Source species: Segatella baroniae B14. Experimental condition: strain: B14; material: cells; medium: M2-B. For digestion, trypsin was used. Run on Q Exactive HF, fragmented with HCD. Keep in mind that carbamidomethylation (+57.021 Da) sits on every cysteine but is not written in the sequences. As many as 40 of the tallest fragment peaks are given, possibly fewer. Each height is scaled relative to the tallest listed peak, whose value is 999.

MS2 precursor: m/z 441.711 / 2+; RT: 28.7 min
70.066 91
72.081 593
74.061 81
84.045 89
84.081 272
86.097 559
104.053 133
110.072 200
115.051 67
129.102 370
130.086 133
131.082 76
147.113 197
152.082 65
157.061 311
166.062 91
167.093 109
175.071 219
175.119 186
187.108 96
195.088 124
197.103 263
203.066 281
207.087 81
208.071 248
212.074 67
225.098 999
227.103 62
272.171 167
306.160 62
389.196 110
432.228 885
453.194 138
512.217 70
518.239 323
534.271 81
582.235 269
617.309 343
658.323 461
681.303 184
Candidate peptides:
1) SHPEPGMK | 0.60
2) anything else | 0.40
Measured neutral mass: 881.407 Da
Peak annotations: 147.113 (y1); 432.228 (y4); 658.323 (y6); 225.098 (b2); 129.102 (y1-H2O); 130.086 (y1-NH3); 389.196 (y7-H2O²⁺); 207.087 (b2-H2O); 197.103 (a2); 512.217 (int PEPGM); 70.066 (imm. P); 84.045 (imm. E-H2O); 84.081 (imm. K-NH3); 104.053 (imm. M); 110.072 (imm. H)